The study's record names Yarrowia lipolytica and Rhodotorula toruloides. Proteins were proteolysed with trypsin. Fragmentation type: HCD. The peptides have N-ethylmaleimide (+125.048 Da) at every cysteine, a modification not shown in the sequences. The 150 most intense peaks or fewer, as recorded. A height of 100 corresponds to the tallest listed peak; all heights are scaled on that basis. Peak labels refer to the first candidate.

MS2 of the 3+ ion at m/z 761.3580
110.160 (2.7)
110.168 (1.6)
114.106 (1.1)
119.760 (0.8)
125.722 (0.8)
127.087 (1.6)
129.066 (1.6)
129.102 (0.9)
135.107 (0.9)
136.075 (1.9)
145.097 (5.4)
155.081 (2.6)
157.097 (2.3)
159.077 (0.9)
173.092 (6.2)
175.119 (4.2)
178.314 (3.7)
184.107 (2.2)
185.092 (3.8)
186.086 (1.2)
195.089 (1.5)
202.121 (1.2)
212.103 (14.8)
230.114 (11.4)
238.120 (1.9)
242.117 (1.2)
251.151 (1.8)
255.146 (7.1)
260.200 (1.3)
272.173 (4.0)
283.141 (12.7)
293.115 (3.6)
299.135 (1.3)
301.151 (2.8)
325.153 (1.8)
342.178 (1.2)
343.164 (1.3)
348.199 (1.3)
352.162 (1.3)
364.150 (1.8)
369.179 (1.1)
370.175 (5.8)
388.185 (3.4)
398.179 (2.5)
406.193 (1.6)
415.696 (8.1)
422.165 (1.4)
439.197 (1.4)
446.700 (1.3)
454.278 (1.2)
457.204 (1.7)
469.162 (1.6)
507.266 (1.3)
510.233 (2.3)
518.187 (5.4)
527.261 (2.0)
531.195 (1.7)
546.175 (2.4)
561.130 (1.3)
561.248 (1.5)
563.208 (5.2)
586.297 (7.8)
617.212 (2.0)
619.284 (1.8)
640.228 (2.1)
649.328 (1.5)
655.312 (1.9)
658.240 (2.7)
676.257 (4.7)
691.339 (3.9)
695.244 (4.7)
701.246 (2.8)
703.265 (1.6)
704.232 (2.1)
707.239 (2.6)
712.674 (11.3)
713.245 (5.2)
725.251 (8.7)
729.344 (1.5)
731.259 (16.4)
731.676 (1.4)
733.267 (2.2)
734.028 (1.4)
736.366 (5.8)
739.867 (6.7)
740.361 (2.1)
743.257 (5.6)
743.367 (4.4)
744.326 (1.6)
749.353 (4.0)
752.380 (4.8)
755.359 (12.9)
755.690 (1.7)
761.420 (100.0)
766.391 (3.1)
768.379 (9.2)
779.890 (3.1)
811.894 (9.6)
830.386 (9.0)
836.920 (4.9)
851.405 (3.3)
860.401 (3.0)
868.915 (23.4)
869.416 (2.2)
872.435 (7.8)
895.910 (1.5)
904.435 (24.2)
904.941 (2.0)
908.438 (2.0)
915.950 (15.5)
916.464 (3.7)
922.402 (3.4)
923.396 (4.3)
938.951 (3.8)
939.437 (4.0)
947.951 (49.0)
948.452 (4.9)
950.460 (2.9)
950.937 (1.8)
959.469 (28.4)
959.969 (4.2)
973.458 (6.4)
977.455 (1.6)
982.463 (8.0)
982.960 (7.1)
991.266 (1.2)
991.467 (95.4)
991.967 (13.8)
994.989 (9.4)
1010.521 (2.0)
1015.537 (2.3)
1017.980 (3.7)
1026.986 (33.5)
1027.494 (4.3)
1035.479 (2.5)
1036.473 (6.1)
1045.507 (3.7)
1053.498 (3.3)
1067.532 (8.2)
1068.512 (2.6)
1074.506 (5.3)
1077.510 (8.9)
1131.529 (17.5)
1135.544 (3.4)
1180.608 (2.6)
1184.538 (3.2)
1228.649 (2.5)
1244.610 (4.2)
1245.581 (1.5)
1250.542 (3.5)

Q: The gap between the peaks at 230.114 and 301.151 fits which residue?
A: The distance between the peaks is 71.037, which fits the residue mass of alanine (A), 71.037.

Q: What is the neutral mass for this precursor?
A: It is 2281.052 Da, since (m/z − 1.00728) × 3 gives that value.

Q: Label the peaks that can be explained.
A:
* 175.119 = y1
* 586.297 = y5
* 830.386 = y7
* 415.696 = y7++
* 977.455 = y8
* 1074.506 = y9
* 1131.529 = y10
* 1244.610 = y11
* 691.339 = y12++
* 739.867 = y13++
* 768.379 = y14++
* 811.894 = y15++
* 868.915 = y16++
* 904.435 = y17++
* 947.951 = y18++
* 991.467 = y19++
* 1026.986 = y20++
* 1077.510 = y21++
* 129.066 = b2
* 230.114 = b3
* 301.151 = b4
* 388.185 = b5
* 766.391 = y7-CH4SO
* 1067.532 = y10-CH4SO
* 1180.608 = y11-CH4SO
* 779.890 = y15-CH4SO++
* 836.920 = y16-CH4SO++
* 860.401 = y16-NH3++
* 872.435 = y17-CH4SO++
* 915.950 = y18-CH4SO++
* 938.951 = y18-H2O++
* 939.437 = y18-NH3++
* 959.469 = y19-CH4SO++
* 982.463 = y19-H2O++
* 994.989 = y20-CH4SO++
* 1017.980 = y20-H2O++
* 1045.507 = y21-CH4SO++
* 1068.512 = y21-H2O++
* 212.103 = b3-H2O
* 283.141 = b4-H2O
* 370.175 = b5-H2O
* 457.204 = b6-H2O
* 202.121 = a3
* 755.359 = precursor-H2O+++
* 127.087 = internal GP-CO
* 145.097 = internal AT-CO
* 155.081 = internal GP
* 159.077 = internal AS
* 173.092 = internal AT
* 186.086 = internal AN
* 251.151 = internal HL
* 755.690 = precursor-H2O+++ M+1
* 869.416 = y16++ M+1
* 904.941 = y17++ M+1
* 948.452 = y18++ M+1
* 959.969 = y19-CH4SO++ M+1
* 982.960 = y19-H2O++ M+1
* 991.967 = y19++ M+1
* 1027.494 = y20++ M+1

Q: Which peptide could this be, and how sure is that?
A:
- GATASSANSGPHLGPFPM[Oxidation]PNAER	0.99